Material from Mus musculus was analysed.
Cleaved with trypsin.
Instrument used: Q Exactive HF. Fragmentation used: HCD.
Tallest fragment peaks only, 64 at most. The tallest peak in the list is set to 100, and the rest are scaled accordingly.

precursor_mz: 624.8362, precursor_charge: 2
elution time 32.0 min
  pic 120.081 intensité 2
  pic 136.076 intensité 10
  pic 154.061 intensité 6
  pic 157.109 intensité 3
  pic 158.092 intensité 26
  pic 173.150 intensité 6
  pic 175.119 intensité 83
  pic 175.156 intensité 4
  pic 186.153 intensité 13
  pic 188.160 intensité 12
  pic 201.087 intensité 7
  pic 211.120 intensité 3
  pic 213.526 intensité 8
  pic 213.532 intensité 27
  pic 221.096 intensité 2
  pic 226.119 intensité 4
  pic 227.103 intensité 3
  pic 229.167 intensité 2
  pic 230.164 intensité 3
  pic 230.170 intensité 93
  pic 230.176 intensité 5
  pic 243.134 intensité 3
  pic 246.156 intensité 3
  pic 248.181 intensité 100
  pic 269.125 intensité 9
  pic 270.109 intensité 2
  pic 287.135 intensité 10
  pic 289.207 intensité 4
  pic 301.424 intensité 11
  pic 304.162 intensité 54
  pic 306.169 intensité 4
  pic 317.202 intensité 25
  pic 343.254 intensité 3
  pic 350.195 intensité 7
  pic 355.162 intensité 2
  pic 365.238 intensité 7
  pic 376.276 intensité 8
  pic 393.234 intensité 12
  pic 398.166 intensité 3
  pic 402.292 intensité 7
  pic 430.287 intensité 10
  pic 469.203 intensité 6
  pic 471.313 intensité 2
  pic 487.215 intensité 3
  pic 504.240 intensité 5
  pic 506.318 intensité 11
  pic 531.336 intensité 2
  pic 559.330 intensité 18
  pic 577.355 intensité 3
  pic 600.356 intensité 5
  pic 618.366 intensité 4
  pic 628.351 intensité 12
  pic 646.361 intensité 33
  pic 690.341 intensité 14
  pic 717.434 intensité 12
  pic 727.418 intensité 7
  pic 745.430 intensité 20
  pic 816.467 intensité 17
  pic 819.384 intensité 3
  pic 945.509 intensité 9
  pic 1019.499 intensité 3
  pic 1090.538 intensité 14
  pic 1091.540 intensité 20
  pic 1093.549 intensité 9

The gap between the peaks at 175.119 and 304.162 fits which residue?
Gap 129.043: glutamate (E), residue mass 129.043.

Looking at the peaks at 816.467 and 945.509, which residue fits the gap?
The distance between the peaks is 129.042, which fits the residue mass of glutamate (E), 129.043.

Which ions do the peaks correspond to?
- 175.12: y1 +R
- 304.16: y2 +E
- 819.38: y7
- 317.20: b1 +[+229.1629]-S
- 430.29: b2 +L
- 816.47: b6
- 945.51: b7 +E
- 157.11: y1-18
- 158.09: y1-17
- 287.14: y2-17
- 289.21: a1
- 402.29: a2
- 230.17: whole tag

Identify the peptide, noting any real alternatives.
1) [+229.1629]-SLGLSEEER, probability 98%

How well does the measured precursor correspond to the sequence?
The deviation from the calculated m/z of 624.8353 is +1.4 ppm.

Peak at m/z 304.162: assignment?
m/z 304.162 = y2; the last 2 residues (ER), charge 1+.